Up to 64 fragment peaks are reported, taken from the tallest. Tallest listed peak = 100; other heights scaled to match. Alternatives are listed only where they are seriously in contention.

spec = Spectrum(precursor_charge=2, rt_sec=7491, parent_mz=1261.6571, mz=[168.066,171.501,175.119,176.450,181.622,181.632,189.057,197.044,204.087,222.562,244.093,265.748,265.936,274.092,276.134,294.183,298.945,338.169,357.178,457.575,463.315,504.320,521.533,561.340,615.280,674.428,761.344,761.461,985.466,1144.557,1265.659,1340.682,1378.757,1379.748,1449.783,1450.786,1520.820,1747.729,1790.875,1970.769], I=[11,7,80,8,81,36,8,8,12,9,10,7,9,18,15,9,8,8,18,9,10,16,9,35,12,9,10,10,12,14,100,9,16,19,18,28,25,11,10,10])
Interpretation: QDIFQEQLAAIPEFMSLGPLFK - 99%
Theoretical neutral mass: 2521.2927 Da
Mass error: +2.8 ppm
Identified fragments:
y(11) 1265.659
y(5) 561.340
y(13) iso1 1450.786
y(14) 1520.820
y(12) iso1 1379.748
y(13) 1449.783
b(3) 357.178
y(12) 1378.757
y(4) 504.320
int(FQ) 276.134
b(10) 1144.557
b(5)-NH3 615.280
b(8)-NH3 985.466
b(2) 244.093
b(6) 761.344
y(7) 761.461
y(2) 294.183
y(6) 674.428

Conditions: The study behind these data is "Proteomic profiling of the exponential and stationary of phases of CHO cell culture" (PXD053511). The origin of the sample is Cricetulus griseus. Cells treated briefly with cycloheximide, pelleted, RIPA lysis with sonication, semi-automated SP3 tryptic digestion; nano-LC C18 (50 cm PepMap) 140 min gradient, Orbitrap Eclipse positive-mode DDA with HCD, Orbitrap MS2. Sample details: strain: CHO-K1GS (non-antibody producing); material: cell pellet; medium: CD FortiCHO with 4 mM L-glutamine; treatment: cycloheximide before harvest; dose: 100 µg/ml for 5 min; time: 96 h (exponential phase). Peptides were produced with trypsin as the protease. Fragmentation: HCD; instrument: Orbitrap Eclipse.